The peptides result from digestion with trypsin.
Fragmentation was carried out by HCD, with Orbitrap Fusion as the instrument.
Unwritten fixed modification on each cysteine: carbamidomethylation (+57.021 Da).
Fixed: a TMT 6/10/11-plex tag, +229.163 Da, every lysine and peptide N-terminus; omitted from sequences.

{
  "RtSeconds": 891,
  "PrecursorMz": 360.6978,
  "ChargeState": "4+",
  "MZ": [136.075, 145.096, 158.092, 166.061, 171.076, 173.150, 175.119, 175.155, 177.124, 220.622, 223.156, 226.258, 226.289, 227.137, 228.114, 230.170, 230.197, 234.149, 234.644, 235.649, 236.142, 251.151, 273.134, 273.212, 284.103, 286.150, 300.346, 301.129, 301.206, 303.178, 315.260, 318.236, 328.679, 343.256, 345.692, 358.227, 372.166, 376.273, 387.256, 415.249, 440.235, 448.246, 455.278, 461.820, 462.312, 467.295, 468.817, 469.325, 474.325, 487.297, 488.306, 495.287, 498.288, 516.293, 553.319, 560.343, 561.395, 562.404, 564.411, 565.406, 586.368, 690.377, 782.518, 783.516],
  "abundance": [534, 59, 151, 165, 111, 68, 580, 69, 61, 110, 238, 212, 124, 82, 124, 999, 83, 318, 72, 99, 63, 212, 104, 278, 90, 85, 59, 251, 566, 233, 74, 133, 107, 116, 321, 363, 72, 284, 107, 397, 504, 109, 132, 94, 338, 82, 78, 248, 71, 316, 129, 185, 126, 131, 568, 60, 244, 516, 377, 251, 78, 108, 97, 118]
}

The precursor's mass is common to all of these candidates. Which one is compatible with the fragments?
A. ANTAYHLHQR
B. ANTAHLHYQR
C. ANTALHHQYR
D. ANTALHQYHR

Option A: ANTAYHLHQR. b and y ion matches: 10 for A, 5 for B, 4 for C and 4 for D.

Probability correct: 99%
Peaks accounted for:
136.075,immonium Y
158.092,y1-NH3
175.119,y1
220.622,y3++
230.170,intact tag
273.212,a1
286.150,y2-NH3
301.206,b1
303.178,y2
345.692,y5++
372.166,AYH internal
387.256,a2
415.249,b2
440.235,y3
488.306,a3
498.288,b3-H2O
516.293,b3
553.319,y4
690.377,y5